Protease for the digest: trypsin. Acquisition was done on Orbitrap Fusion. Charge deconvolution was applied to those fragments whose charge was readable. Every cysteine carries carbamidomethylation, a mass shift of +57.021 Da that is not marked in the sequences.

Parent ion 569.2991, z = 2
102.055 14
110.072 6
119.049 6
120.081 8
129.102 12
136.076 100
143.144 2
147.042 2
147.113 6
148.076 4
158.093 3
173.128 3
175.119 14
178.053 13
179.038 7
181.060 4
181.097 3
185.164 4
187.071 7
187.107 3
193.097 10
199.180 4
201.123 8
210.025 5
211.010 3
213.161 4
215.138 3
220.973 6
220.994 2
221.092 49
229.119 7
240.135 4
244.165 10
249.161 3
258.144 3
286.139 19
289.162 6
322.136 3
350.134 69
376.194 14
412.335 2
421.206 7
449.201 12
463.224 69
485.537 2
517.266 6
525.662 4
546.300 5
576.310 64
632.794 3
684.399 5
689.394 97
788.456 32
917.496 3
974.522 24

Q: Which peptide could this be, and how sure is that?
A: YGEVLLSSGGR
Confidence: confident

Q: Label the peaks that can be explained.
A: 175.12 y1 +R | 289.16 y3 +GG | 376.19 y4 +S | 463.22 y5 +S | 576.31 y6 +L | 689.39 y7 +L | 788.46 y8 +V | 917.50 y9 +E | 974.52 y10 +G | 221.09 b2 +YG | 350.13 b3 +E | 449.20 b4 +V | 158.09 y1-NH3 | 193.10 a2 | 322.14 a3 | 421.21 a4 | 173.13 internal-LS-CO | 185.16 internal-VL-CO | 187.07 internal-GE | 201.12 internal-LS | 213.16 internal-VL | 229.12 internal-EV | 286.14 internal-GEV | 102.06 Imm-E | 136.08 Imm-Y

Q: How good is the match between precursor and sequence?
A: The m/z should be 569.2986 in theory, so the error is +0.9 ppm.

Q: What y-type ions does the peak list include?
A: y1, y3, y4, y5, y6, y7, y8, y9 and y10.

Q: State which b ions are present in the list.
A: b2, b3 and b4.

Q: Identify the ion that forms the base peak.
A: The peak at m/z 136.076 comes from Imm-Y, that is, the immonium ion of tyrosine.